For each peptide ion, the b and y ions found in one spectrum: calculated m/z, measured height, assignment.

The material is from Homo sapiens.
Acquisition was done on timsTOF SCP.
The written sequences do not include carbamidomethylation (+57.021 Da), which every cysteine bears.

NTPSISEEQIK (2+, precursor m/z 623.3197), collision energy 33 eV
216.098 <70> <b2>,
260.197 <81> <y2>,
388.255 <100> <y3>,
400.183 <87> <b4>,
513.267 <64> <b5>,
517.298 <89> <y4>,
600.299 <96> <b6>,
646.341 <31> <y5>,
729.341 <94> <b7>,
733.373 <43> <y6>,
846.457 <60> <y7>,
933.489 <68> <y8>,
1030.542 <70> <y9>

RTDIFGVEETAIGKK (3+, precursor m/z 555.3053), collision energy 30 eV
373.183 <69> <b3>,
445.313 <45> <y4>,
487.779 <90> <y9++>,
516.350 <67> <y5>,
617.398 <56> <y6>,
690.357 <100> <b6>,
695.354 <76> <b13++>,
746.441 <66> <y7>,
875.483 <64> <y8>

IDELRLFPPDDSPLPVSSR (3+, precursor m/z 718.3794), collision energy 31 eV
378.224 <98> <y7++>,
421.740 <56> <y8++>,
448.251 <37> <y4>,
479.254 <46> <y9++>,
492.779 <69> <b8++>,
536.767 <69> <y10++>,
545.304 <54> <y5>,
598.819 <5> <b10++>,
633.820 <88> <y12++>,
656.333 <100> <b11++>,
658.388 <44> <y6>,
755.441 <26> <y7>,
763.896 <11> <y14++>,
842.473 <12> <y8>,
887.499 <75> <b7>

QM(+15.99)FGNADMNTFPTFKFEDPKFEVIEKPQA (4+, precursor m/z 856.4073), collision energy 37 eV
276.101 <64> <b2>,
315.166 <56> <y3>,
443.261 <53> <y4>,
530.787 <51> <y9++>,
572.304 <48> <y5>,
594.234 <56> <b5>,
594.835 <62> <y10++>,
643.361 <100> <y11++>,
685.388 <56> <y6>,
700.875 <46> <y12++>,
784.456 <35> <y7>,
838.930 <58> <y14++>,
911.339 <18> <b8>,
913.499 <49> <y8>,
947.419 <18> <b16++>,
1025.381 <20> <b9>,
1060.567 <18> <y9>,
1069.453 <45> <b18++>,
1075.562 <79> <y18++>,
1149.096 <35> <y19++>,
1188.662 <13> <y10>